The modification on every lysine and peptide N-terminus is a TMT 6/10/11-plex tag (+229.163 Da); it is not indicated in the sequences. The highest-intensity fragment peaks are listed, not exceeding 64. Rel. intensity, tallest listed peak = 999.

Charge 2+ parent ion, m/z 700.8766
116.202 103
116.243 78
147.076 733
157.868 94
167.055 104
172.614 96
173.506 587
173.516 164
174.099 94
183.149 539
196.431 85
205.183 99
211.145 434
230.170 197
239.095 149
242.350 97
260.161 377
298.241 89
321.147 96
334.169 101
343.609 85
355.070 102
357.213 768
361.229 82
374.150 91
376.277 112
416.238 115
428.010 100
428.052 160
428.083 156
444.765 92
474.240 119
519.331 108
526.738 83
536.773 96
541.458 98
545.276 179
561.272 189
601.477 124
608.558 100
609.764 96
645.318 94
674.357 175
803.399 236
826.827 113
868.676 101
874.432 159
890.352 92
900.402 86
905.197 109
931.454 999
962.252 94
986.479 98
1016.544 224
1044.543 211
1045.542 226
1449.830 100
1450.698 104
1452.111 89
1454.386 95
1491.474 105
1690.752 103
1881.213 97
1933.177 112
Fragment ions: 147.076 is y1 +Q, 260.161 is y2 +L, 357.213 is y3 +P, 474.240 is b2 +ED, 561.272 is b3 +S, 674.357 is b4 +L, 803.399 is b5 +E, 874.432 is b6 +A, 931.454 is b7 +G, 1044.543 is b8 +L, 1016.544 is a8, 230.170 is tag ion, 1045.542 is b8 13C
Rank 1: EDSLEAGLPLQ (confidence 99%)
Molecular formula: C58[13C]4H102N13[15N]O22; Precursor error: -0.8 ppm; Intensity explained: 41%; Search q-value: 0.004; Specificity: one end was not made by the enzyme; Stretches of unproven order: E1-D2

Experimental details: Source species: Homo sapiens. Recorded for this sample: material: pituitary tumour tissue; clinical group: non-functioning pituitary tumour; extract: TiO2 phosphopeptide enrichment; tmt channels: non-invasive/non-recurrent (126), invasive (127, 129), recurrent (130); fraction: bRPLC fraction 7. Digested with trypsin. The fragmentation method was HCD, and the measurements were made on LTQ Orbitrap.